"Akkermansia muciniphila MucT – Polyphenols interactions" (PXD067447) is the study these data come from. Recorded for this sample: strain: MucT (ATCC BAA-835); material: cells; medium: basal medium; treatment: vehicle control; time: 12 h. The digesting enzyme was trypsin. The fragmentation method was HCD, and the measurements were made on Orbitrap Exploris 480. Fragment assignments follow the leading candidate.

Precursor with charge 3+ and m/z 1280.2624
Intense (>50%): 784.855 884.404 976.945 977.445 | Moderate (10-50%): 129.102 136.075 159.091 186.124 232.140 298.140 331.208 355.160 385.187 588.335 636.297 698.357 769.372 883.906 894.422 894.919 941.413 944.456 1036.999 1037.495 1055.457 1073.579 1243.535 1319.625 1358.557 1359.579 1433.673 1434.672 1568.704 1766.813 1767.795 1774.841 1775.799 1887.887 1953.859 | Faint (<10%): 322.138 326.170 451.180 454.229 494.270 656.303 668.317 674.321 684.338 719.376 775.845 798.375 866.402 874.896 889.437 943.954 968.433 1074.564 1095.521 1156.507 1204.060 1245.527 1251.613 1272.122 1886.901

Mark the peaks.
mz,ion
232.14,y2 +GR
331.21,y3 +V
494.27,y4 +Y
668.32,y5 +C(+71.04)
769.37,y6 +T
385.19,y6 2+
884.40,y7 +D
941.41,y8 +G
1055.46,y9 +N
1156.51,y10 +T
1243.54,y11 +S
1358.56,y12 +D
1568.70,y14 +PL
784.86,y14 2+
1766.81,y16 +PT
883.91,y16 2+
976.95,y17 2+ +W
322.14,b3 +SAY
451.18,b4 +E
636.30,b6 +GK
889.44,b9 +PGV
1073.58,b11 +AL
1319.63,b13 +MD
1433.67,b14 +N
894.42,b18 2+
1886.90,b19 +V
943.95,b19 2+
1037.00,b20 2+ +W
775.85,y14-H2O 2+
874.90,y16-H2O 2+
968.43,y17-NH3 2+
186.12,int. GK
298.14,int. PAE
326.17,int. PLD
355.16,int. PAEG
454.23,int. PAEGV
136.08,imm Y
159.09,imm W
894.92,b18 2+ isotope
944.46,b19 2+ isotope
977.45,y17 2+ isotope
1037.50,b20 2+ isotope
1434.67,b14 isotope

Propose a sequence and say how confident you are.
SAYEGKPGVALMDNPAEGVWPTPLDSTNGDTC(+71.04)YVGR
Estimated probability: 90%

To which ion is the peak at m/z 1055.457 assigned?
Peak at m/z 1055.457, assigned y9: the last 9 residues (NGDTCYVGR), charge 1+.

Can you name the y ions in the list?
y2, y3, y4, y5, y6, y7, y8, y9, y10, y11, y12, y14, y16 and y17.